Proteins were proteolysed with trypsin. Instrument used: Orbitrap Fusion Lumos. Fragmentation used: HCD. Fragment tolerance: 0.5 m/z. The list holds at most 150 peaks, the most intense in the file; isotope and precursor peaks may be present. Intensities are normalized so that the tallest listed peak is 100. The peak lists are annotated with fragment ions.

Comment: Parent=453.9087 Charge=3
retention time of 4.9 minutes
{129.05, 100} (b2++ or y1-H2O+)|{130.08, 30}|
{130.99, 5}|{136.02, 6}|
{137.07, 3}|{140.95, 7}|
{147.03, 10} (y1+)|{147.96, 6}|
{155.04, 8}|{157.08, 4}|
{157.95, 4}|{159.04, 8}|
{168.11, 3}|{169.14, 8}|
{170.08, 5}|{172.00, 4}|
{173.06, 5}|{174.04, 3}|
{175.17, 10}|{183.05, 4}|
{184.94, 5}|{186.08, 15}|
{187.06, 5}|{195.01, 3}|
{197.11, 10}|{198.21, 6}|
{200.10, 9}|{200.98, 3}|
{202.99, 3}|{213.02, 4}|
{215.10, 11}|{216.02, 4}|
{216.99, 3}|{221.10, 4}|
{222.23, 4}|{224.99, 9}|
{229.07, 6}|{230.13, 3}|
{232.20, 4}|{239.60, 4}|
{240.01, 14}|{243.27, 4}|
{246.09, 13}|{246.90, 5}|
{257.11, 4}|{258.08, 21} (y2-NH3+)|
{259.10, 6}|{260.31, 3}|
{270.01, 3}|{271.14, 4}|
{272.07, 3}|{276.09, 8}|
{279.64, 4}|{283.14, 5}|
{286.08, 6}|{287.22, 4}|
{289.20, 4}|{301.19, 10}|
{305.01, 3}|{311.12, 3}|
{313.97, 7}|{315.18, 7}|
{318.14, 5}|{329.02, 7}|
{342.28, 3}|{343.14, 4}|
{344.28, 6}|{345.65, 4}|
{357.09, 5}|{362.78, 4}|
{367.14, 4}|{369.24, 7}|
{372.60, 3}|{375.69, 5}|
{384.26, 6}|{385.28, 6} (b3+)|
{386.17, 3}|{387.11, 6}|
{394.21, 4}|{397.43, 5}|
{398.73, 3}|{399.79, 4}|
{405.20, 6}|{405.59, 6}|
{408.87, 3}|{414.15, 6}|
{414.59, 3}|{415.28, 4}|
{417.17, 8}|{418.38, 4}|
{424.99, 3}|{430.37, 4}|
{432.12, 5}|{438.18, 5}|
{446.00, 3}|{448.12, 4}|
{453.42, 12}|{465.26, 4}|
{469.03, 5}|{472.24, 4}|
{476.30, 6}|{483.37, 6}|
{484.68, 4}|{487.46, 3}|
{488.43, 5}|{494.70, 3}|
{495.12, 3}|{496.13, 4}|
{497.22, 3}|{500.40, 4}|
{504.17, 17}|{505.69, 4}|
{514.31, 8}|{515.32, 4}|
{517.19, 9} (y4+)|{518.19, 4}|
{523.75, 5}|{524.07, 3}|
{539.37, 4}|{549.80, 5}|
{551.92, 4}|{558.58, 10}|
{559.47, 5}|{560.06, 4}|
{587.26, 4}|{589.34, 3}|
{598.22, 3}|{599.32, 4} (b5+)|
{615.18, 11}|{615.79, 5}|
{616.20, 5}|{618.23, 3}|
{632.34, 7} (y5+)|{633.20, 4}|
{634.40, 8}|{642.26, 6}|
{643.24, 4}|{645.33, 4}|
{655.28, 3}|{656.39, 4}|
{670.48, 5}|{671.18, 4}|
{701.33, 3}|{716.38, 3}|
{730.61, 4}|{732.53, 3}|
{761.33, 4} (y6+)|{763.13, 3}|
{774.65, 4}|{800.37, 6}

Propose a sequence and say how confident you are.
{"KQKVDEDEIQK": "98%"}

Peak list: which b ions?
b3 and b5.

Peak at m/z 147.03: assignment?
m/z: 147.03 | Ion: y1+ | Description: the last residue (K), charge 1+

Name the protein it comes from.
Transcription initiation factor TFIID subunit 11 (TAF11, Q15544), residues 95 to 105.